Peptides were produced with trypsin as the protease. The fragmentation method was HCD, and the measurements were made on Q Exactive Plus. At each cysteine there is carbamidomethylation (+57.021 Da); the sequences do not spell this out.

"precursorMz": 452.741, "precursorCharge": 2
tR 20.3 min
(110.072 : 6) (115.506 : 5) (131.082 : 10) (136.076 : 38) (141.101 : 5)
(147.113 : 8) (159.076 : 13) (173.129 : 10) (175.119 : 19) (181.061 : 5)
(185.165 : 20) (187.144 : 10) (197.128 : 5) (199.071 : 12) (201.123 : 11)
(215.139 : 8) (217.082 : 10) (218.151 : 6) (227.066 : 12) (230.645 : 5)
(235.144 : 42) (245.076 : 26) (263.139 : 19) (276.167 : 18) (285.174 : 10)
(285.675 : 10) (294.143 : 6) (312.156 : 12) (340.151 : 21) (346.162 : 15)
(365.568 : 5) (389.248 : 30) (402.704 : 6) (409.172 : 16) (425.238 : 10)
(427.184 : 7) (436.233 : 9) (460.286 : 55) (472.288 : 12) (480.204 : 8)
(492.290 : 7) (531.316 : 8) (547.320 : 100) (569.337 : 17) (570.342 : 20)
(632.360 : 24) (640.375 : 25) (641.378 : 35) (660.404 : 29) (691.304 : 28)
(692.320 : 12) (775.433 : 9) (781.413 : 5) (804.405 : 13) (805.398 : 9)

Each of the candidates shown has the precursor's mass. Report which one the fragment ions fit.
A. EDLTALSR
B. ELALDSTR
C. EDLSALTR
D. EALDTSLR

Choice C, EDLSALTR. Matched b and y ion counts: 5 for A, 3 for B, 9 for C and 2 for D.

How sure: 0.99
Assigned peaks:
175.119: y1
276.167: y2
389.248: y3
460.286: y4
230.645: y4(2+)
547.320: y5
660.404: y6
775.433: y7
245.076: b2
227.066: b2-H2O
340.151: b3-H2O
427.184: b4-H2O
217.082: a2